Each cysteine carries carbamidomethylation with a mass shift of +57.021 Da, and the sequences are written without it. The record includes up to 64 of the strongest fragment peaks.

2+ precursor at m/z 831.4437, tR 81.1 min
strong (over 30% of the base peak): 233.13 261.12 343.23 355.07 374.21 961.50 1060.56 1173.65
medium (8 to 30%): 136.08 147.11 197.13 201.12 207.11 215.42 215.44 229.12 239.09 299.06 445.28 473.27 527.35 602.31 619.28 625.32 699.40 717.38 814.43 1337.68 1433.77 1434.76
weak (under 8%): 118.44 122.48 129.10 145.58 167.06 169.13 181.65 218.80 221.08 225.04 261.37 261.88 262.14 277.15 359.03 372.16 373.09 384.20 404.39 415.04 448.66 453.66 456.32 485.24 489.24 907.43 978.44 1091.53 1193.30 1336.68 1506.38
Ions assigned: y1+ +K at 147.11; y3+ +PV at 343.23; y4+ +I at 456.32; y5+ +A at 527.35; y7+ +GD at 699.40; y8+ +D at 814.43; y9+ +F at 961.50; y10+ +V at 1060.56; y11+ +L at 1173.65; y13+ +PY at 1433.77; y13++ at 717.38; b2+ +VE at 229.12; b4+ +PY at 489.24; b5+ +L at 602.31; y1-H2O+ at 129.10; a2+ at 201.12; internal-PV-CO at 169.13; internal-PV at 197.13; internal-PY-CO at 233.13; internal-PY at 261.12; internal-YL at 277.15; internal-PYL at 374.21; internal-PYLV at 473.27; imm(Y) at 136.08
Interpretation: VEPYLVFDGDAIPVK
ID confidence: 99%
Modifications: none
Formula: C79H120N16O23
Calculated monoisotopic mass: 1660.8712 Da
Share of listed intensity explained: 65%
Cleavages seen: 10 of 14
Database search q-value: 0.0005
From protein: Exodeoxyribonuclease 1 (EXO1, P39875)
Taxon: Saccharomyces cerevisiae
Precursor neutral mass: 1660.873 Da

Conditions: Sample organism: Saccharomyces cerevisiae. TAP pull-down on IgG magnetic beads with benzonase, SDS-PAGE, Exo1-TAP band excised, in-gel trypsin/LysC digestion; nanoLC C18 91 min gradient, Q Exactive HF-X, top20 HCD DDA. The enzyme used for digestion was trypsin. Acquired on Q Exactive HF-X with HCD.